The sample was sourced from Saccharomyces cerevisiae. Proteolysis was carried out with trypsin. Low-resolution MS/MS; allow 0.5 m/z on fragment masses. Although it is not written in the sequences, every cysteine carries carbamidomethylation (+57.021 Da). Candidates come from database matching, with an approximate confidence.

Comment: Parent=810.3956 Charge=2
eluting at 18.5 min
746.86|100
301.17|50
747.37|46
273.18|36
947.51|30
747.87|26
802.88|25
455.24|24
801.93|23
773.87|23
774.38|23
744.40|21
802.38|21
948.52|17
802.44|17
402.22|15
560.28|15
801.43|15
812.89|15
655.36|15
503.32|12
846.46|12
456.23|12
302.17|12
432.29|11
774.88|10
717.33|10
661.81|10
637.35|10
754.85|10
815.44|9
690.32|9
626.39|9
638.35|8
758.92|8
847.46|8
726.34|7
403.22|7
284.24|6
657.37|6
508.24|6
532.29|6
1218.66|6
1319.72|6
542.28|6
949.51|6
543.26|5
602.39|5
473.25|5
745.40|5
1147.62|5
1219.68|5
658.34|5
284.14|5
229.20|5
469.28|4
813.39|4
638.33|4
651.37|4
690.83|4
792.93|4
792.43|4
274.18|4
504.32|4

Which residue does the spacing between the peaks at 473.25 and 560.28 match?
Gap: 87.03 | Match: serine (S) | Residue mass: 87.03

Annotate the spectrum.
y4 = 432.29, y5 +A = 503.32, y6 +V = 602.39, y8 +DE = 846.46, y9 +T = 947.51, y11 +SI = 1147.62, y12 +A = 1218.66, y13 +T = 1319.72, b2 +NW = 301.17, b3 +T = 402.22, b4 +A = 473.25, b5 +S = 560.28, b7 +IT = 774.38, y2-NH3 = 229.20, y13-H2O²⁺ = 651.37, y14-H2O²⁺ = 744.40, b2-NH3 = 284.24, b4-H2O = 455.24, b5-H2O = 542.28, b6-H2O = 655.36, a2 = 273.18, a5 = 532.29, parent-H2O²⁺ = 801.43, parent-NH3²⁺ = 802.38, y5 13C = 504.32, y8 13C = 847.46, y9 13C = 948.52, y12 13C = 1219.68

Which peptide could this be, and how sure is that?
1. NWTASITDEVAGEVK | very high, 99%

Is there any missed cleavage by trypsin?
It has none.